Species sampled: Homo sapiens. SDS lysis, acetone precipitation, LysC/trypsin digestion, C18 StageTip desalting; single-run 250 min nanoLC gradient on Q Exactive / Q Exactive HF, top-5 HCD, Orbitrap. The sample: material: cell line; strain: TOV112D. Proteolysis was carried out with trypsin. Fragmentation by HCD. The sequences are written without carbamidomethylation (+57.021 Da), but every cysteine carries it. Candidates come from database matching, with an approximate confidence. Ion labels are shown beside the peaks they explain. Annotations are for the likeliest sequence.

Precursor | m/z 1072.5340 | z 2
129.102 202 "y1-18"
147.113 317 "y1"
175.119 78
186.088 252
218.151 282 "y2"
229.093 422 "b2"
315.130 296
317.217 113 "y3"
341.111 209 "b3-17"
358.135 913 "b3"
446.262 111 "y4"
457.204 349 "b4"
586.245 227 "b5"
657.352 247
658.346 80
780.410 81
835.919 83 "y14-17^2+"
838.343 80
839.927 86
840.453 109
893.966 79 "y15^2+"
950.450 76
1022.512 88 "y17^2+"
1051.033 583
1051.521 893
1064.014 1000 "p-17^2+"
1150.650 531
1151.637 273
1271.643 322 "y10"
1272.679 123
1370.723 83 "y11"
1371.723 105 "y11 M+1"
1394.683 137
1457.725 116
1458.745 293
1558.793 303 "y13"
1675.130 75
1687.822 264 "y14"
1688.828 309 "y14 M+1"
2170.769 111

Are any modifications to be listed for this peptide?
Yes. What should be reported: carbamylation on the N-terminus.

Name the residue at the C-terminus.
That is lysine (K).

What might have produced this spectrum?
- [+43.0058]-GQEVETSVTYYRLEEVAK 0.99

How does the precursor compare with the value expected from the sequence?
The calculated m/z comes out at 1072.5289, for an error of +4.7 ppm.

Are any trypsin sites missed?
The missed-cleavage count is 1, with no cut after R12.

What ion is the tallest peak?
At m/z 1064.014: p-17^2+, corresponding to the whole peptide after loss of ammonia.